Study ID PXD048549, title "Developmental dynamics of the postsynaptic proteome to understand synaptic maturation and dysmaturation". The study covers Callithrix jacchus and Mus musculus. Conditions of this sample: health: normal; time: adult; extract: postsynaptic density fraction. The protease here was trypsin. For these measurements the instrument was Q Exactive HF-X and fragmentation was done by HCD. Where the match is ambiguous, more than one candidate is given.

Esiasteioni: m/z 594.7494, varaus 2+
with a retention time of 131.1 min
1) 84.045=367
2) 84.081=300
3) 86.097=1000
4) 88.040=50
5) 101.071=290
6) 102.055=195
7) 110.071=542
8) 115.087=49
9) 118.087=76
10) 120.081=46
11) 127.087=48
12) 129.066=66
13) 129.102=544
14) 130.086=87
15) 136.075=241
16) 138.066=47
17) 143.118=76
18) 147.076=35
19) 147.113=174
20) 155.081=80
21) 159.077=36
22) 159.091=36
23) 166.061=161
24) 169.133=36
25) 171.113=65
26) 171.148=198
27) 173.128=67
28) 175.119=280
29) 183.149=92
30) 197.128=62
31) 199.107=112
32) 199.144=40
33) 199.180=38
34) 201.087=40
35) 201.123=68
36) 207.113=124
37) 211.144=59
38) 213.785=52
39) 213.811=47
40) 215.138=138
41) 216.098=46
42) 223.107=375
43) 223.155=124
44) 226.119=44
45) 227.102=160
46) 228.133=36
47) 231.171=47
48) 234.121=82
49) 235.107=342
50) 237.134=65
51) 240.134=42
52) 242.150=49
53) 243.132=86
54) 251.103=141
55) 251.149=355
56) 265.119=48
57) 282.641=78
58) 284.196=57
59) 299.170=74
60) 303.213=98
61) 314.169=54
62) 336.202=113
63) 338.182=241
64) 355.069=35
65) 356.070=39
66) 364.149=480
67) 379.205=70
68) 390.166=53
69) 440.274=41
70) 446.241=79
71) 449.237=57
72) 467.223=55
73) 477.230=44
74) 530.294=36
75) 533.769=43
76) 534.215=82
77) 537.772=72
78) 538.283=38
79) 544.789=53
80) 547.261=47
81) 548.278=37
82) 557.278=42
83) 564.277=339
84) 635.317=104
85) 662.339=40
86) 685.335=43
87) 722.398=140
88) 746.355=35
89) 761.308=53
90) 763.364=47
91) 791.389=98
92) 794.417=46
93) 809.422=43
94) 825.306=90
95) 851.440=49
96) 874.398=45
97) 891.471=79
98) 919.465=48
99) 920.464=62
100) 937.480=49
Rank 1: SYLSGM(ox)PEC(cm)K
ID confidence: 0.90
Close rivals: none close
Modifications: oxidation on M6 and carboxymethylation on C9
Chemical formula: C49H77N11O19S2
Error: +0.3 ppm
Matched intensity: 32%
Bonds covered: 4 of 9
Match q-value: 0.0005
Order not fixed by the main ion series: S1-Y2, S4-M6, P7-C9
Peak assignments:
| m/z | ion |
|---|---|
| 84.045 | E-H2O immonium |
| 84.081 | K-NH3 immonium |
| 86.097 | L/I immonium |
| 102.055 | E immonium |
| 129.102 | y1-H2O |
| 130.086 | y1-NH3 |
| 136.075 | Y immonium |
| 147.113 | y1 |
| 223.107 | a2 |
| 251.103 | b2 |
| 534.215 | y4 |
| 761.308 | y7-CH4SO |
| 825.306 | y7 |
| 874.398 | y8-CH4SO |